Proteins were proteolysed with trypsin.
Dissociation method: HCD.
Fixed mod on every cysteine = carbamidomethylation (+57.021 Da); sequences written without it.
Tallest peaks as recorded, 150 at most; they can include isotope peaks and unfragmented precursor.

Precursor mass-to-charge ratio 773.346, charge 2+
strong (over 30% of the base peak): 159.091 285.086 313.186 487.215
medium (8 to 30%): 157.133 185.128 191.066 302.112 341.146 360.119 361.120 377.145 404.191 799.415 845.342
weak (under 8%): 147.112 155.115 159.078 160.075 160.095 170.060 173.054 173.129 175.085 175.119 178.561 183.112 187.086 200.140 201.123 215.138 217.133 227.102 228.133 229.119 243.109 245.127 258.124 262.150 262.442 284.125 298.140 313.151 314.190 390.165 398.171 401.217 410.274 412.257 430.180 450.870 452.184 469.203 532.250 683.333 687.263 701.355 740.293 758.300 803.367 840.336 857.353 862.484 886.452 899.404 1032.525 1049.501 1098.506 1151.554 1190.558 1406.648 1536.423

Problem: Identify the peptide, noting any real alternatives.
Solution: ALQVSDSPENGAWDG, 99%

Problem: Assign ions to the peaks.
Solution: 191.07 -> y2, 377.15 -> y3, 845.34 -> y8, 185.13 -> b2, 313.19 -> b3, 412.26 -> b4, 1098.51 -> b11, 173.05 -> y2-H2O, 683.33 -> b7-H2O, 157.13 -> a2, 200.14 -> QV-CO internal, 227.10 -> PE internal, 228.13 -> QV internal, 243.11 -> NGA internal, 258.12 -> AW internal, 302.11 -> WD internal, 341.15 -> PEN internal, 469.20 -> PENGA internal, 159.09 -> immonium W, 160.10 -> immonium W isotope, 314.19 -> b3 isotope

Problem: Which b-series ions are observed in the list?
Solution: b2, b3, b4 and b11.

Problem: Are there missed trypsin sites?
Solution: None present.

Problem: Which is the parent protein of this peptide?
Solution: Transglycosylase SLT domain-containing protein (Bd1220, Q6MNM6, Bdellovibrio bacteriovorus), residues 251 to 265.